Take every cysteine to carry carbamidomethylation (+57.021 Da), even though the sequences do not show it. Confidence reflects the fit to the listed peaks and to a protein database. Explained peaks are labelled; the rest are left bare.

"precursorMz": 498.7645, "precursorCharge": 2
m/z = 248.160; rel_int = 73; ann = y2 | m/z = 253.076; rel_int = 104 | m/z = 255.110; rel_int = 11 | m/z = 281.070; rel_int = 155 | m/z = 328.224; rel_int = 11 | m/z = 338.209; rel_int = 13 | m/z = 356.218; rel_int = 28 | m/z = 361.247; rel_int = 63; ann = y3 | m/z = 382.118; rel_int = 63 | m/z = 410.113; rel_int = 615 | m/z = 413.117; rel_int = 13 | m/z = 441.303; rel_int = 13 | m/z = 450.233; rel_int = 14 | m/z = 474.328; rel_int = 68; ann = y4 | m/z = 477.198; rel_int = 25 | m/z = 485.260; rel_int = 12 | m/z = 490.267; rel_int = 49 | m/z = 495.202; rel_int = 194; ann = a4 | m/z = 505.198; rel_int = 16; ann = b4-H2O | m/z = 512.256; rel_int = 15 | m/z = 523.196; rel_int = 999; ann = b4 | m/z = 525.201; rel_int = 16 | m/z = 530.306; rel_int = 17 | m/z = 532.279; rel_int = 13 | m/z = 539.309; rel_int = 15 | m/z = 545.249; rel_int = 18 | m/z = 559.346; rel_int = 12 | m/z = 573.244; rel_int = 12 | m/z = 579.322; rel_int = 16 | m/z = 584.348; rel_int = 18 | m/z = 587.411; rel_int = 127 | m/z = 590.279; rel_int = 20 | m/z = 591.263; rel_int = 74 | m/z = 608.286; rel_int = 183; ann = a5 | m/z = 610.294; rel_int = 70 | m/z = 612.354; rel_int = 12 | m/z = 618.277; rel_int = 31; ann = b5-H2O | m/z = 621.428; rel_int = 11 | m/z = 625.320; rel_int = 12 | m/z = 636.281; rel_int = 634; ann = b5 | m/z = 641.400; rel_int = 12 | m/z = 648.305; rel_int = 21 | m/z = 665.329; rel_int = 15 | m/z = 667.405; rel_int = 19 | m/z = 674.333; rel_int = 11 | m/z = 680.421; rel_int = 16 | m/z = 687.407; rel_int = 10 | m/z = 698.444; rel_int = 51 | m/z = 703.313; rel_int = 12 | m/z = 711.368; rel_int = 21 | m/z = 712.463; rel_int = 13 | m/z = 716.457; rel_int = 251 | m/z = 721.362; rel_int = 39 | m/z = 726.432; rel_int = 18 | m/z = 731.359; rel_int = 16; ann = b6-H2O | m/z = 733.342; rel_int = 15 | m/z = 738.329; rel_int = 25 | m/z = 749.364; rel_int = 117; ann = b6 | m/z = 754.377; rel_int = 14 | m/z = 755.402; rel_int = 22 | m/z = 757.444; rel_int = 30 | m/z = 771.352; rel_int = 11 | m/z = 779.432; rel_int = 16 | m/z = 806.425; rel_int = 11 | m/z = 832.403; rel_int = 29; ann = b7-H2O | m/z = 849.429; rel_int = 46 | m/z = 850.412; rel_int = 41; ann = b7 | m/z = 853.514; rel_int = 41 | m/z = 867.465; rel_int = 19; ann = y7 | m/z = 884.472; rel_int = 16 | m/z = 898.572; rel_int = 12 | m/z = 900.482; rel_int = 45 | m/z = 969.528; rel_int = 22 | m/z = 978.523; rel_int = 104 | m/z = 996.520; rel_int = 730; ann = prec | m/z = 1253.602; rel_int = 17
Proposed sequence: ETEYLITK
Match probability: 80%
Neutral mass: 995.514 Da

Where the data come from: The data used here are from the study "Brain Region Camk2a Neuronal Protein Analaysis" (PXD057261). The biological material was derived from Mus musculus. Conditions of this sample: extract: BONCAT-labelled protein enrichment (DBCO beads). The enzyme used for digestion was trypsin. The mass spectrometer was timsTOF Pro.